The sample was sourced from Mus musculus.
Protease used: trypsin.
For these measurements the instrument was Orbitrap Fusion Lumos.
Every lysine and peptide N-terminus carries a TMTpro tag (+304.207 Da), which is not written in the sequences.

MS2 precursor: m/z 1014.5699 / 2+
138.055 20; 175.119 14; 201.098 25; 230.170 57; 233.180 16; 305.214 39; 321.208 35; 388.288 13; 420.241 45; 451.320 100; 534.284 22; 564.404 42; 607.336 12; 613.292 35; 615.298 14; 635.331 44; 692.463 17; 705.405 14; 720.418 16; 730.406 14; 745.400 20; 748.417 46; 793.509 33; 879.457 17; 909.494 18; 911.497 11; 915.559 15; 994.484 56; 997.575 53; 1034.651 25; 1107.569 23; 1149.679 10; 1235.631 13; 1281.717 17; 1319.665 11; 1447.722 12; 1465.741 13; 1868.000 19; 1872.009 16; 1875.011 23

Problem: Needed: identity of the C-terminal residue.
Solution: Lysine, i.e. K.

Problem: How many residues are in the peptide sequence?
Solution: 12 residues.

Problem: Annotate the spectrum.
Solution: 305.214 [whole tag], 420.241 [b1], 451.320 [y1], 534.284 [b2], 564.404 [y2], 607.336 [a3], 635.331 [b3], 692.463 [y3], 720.418 [a4], 730.406 [b4-H2O], 748.417 [b4], 793.509 [y4], 879.457 [b5], 994.484 [b6], 1034.651 [y6], 1107.569 [b7], 1149.679 [y7], 1235.631 [b8]

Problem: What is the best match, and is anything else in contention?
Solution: DNTIMDLQTQLK [0.99]